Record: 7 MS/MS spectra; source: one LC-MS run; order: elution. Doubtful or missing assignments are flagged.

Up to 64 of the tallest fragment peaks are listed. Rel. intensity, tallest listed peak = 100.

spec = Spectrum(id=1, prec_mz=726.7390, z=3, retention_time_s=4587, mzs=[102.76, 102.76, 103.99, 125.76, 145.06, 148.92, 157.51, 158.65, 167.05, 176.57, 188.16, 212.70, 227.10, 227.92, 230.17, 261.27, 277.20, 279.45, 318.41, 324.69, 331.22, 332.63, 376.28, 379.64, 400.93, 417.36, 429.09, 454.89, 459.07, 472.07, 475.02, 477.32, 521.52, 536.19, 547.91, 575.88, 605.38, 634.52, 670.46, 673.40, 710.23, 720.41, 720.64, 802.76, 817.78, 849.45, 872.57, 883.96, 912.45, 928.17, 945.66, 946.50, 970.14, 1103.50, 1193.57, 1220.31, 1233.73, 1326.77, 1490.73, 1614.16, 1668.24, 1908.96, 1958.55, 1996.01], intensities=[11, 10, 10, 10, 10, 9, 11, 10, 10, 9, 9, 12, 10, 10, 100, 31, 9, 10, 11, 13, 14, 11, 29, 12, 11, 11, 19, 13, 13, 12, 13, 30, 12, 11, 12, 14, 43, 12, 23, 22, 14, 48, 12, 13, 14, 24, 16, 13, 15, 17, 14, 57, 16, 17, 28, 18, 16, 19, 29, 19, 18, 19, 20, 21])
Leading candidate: no confident match

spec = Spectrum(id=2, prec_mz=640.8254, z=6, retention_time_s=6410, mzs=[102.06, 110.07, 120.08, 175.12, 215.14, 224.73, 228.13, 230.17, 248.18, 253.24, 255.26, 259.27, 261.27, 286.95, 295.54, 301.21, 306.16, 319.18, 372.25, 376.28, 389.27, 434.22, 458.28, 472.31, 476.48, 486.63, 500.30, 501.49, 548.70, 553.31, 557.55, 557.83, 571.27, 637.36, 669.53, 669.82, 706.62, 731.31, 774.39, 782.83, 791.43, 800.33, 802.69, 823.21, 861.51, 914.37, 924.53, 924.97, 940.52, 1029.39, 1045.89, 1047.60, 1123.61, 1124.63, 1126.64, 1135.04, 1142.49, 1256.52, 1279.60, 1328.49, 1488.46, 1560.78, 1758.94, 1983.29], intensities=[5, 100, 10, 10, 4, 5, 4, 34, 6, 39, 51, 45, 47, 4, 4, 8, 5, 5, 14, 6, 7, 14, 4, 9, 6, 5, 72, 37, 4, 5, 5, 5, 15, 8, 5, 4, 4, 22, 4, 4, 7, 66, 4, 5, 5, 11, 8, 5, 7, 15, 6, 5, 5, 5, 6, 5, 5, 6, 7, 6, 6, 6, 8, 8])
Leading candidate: [TMT6plex]-AAQHELEK[TMT6plex]DEGDK[TMT6plex]FNALNLDNS[Dehydrated]C[Carbamidomethyl]HQMR (90%)
Explained peaks:
  102.06 immonium E
  110.07 immonium H
  120.08 immonium F
  175.12 y(1)
  228.13 internal LN
  230.17 cleaved tag
  301.21 b(1)
  306.16 y(2)
  319.18 b(4) 2+
  372.25 b(2)
  434.22 y(3)
  472.31 a(3)
  500.30 b(3)
  571.27 y(4)
  637.36 b(4)
  731.31 y(5)
  800.33 y(6)
  914.37 y(7)
  1029.39 y(8)
  1142.49 y(9)
  1256.52 y(10)

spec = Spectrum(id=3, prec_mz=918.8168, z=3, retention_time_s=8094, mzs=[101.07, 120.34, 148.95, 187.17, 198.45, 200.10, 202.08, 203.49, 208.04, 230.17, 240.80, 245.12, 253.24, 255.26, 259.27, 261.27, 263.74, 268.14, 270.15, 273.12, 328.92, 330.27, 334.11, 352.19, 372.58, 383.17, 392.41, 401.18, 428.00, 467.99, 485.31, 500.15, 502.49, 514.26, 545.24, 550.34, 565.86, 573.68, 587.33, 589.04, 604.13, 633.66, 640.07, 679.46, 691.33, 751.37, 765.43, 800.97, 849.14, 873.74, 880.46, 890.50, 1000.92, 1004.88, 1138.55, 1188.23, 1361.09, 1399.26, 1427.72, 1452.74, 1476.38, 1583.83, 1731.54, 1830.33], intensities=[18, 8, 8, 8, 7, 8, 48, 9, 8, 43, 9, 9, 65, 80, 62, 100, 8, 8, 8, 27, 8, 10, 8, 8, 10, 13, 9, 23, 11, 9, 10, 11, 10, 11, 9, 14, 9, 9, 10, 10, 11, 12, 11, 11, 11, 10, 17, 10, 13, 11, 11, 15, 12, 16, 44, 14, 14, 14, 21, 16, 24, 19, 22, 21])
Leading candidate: SGGAQLLSDMIVSK[TMT6plex]GGSGDSQK[TMT6plex]SS (90%)
Explained peaks:
  101.07 immonium Q
  202.08 b(3)
  230.17 cleaved tag
  245.12 a(4)
  273.12 b(4)
  383.17 b(5)-H2O
  401.18 b(5)
  514.26 b(6)
  550.34 y(3)
  765.43 y(5)
  880.46 y(6)
  1138.55 y(10)

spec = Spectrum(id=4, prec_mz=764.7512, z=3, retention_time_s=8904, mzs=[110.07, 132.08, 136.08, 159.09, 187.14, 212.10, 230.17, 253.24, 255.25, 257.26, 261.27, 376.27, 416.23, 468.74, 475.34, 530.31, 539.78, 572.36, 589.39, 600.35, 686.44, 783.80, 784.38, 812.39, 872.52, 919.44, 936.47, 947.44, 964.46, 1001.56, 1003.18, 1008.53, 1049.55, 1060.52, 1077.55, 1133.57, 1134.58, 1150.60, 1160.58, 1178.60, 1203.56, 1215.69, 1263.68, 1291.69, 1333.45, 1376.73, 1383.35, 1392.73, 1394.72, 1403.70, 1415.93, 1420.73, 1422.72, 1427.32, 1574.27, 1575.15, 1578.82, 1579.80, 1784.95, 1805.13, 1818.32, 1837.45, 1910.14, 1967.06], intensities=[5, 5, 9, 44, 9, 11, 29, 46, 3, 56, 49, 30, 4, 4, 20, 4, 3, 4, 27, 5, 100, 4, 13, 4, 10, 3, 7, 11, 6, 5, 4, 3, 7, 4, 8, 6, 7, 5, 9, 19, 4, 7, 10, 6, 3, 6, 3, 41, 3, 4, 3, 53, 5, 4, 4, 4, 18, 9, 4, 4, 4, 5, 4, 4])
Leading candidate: no confident match

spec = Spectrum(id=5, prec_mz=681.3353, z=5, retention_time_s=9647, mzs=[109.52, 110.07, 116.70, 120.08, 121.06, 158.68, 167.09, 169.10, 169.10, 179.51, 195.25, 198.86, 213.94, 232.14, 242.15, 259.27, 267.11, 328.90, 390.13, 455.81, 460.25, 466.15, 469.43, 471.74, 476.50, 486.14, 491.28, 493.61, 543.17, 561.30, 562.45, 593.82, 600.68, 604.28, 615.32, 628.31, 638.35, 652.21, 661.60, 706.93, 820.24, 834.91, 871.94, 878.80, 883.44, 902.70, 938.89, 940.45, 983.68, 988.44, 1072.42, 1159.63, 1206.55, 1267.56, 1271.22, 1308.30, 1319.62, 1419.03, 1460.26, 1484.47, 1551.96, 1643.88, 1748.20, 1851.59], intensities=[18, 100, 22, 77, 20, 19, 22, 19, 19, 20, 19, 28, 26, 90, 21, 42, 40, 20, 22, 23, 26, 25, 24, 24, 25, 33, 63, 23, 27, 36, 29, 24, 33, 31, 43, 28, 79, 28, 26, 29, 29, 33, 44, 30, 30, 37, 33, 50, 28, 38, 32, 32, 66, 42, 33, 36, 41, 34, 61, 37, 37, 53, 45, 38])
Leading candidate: [TMT6plex]-GFGFVTFRDPQC[Carbamidomethyl]VDEVLHEGQH[Carbamidomethyl]TIDGR (35%)
Explained peaks:
  110.07 immonium H
  120.08 immonium F
  232.14 y(2)
  460.25 y(4)
  491.28 b(3)
  561.30 y(5)
  638.35 b(4)
  883.44 y(7)
  940.45 y(8)
  1206.55 y(10)
  1319.62 y(11)

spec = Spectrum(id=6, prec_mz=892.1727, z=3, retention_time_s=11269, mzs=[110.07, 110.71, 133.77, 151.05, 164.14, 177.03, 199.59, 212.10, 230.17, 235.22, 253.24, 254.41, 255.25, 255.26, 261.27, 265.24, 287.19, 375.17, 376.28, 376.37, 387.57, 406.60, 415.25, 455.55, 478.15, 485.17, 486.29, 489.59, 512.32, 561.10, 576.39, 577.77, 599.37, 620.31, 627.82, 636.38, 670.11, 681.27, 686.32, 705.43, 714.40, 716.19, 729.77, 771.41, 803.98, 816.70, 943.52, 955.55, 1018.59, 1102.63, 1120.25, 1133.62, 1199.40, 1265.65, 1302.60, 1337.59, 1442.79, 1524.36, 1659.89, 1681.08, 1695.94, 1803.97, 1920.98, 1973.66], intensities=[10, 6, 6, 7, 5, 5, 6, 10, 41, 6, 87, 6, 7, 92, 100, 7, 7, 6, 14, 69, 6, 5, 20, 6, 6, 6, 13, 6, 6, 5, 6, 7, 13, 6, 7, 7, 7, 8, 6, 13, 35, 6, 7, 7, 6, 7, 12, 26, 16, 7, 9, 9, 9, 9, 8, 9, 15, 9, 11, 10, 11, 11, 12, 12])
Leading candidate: [TMT6plex]-GQALN[Deamidated]GLNK[TMT6plex]WDEALESLK[TMT6plex] (85%)
Explained peaks:
  230.17 cleaved tag
  287.19 b(1)
  376.28 y(1)
  415.25 b(2)
  486.29 b(3)
  576.39 y(3)
  599.37 b(4)
  705.43 y(4)
  714.40 b(5)
  1018.59 y(7)
  1133.62 y(8)

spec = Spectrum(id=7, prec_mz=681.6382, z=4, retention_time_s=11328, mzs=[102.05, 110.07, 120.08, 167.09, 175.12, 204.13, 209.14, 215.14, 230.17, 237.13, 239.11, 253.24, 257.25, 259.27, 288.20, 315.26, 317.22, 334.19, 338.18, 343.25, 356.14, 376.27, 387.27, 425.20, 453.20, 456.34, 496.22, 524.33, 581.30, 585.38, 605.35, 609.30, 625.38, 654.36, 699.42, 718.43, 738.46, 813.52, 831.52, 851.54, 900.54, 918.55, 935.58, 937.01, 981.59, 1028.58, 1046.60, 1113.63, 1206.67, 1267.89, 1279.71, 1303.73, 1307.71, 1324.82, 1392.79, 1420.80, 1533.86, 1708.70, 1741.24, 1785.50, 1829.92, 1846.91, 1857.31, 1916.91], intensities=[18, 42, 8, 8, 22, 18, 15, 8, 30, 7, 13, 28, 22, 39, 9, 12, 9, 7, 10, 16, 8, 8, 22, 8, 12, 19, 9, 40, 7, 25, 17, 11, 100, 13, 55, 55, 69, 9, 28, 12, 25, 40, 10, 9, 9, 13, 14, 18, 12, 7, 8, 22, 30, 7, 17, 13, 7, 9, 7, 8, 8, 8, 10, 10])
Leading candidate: [TMT6plex]-LLENLSVDH[Carbamidomethyl]LPPEEIITHVLR (75%)
Explained peaks:
  102.05 immonium E
  110.07 immonium H
  175.12 y(1)
  209.14 internal HV-CO
  215.14 internal IT
  230.17 cleaved tag
  237.13 internal HV
  239.11 internal TH
  288.20 y(2)
  315.26 a(1)
  338.18 internal THV
  343.25 b(1)
  356.14 internal PEE
  387.27 y(3)
  453.20 internal PPEE
  456.34 b(2)
  496.22 internal SVDH[Carbamidomethyl]
  524.33 y(4)
  585.38 b(3)
  625.38 y(5)
  654.36 b(9) 2+
  699.42 b(4)
  738.46 y(6)
  851.54 y(7)
  937.01 b(14) 2+
  1113.63 b(8)
  1206.67 y(10)
  1303.73 y(11)
  1307.71 b(9)
  1420.80 b(10)

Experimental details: Source species: Mytilus galloprovincialis. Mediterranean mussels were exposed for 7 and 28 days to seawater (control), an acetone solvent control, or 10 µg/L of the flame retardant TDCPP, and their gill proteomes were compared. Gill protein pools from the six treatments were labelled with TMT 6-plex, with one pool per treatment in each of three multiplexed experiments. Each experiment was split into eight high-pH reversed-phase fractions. Sample conditions: run type: fraction series; material: gills; mixed conditions: control, solvent control (acetone) and TDCPP 10 µg/L at 7 and 28 days; extract: high pH reversed-phase peptide fraction; fraction: fraction 5. Cleaved with trypsin. The mass spectrometer was LTQ Orbitrap Elite.